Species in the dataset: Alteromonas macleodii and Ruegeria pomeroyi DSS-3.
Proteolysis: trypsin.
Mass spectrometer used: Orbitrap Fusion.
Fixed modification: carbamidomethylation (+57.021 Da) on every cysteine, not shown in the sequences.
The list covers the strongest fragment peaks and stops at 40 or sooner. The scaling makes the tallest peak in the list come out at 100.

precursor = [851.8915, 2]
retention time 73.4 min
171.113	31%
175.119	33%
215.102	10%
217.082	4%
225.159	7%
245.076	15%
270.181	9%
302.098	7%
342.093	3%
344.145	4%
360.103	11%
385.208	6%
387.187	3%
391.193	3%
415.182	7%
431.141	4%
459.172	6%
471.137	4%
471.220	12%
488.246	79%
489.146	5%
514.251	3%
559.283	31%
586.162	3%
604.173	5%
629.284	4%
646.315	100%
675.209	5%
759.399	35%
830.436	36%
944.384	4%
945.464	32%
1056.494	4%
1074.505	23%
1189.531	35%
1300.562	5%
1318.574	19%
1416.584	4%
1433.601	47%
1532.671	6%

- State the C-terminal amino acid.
  It is arginine (R).

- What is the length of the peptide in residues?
  A total of 16 residues.

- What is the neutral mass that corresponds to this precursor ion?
  1701.768 Da, from (m/z − 1.00728) × 2.

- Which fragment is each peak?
  175.119 is y1 | 391.193 is y3 | 488.246 is y4 | 559.283 is y5 | 646.315 is y6 | 759.399 is y7 | 830.436 is y8 | 945.464 is y9 | 1074.505 is y10 | 1189.531 is y11 | 1318.574 is y12 | 1433.601 is y13 | 1532.671 is y14 | 171.113 is b2 | 270.181 is b3 | 385.208 is b4 | 514.251 is b5 | 944.384 is b9 | 471.220 is y4-NH3 | 1056.494 is y10-H2O | 1300.562 is y12-H2O | 1416.584 is y13-NH3 | 215.102 is int VD | 217.082 is int TD | 245.076 is int DE | 342.093 is int DED-H2O | 344.145 is int VDE | 360.103 is int DED | 387.187 is int DAIS | 431.141 is int DEDA | 459.172 is int VDED | 489.146 is int DEDE

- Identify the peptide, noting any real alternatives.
  1. GLVDEDEDAISAPTDR (confident)

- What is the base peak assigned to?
  The peak at m/z 646.315 belongs to y6, i.e. the last 6 residues (SAPTDR), charge 1+.

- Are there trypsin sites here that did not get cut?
  It has none.

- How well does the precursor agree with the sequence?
  Calculation gives m/z 851.8919, hence an error of -0.5 ppm.

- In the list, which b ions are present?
  b2, b3, b4, b5 and b9.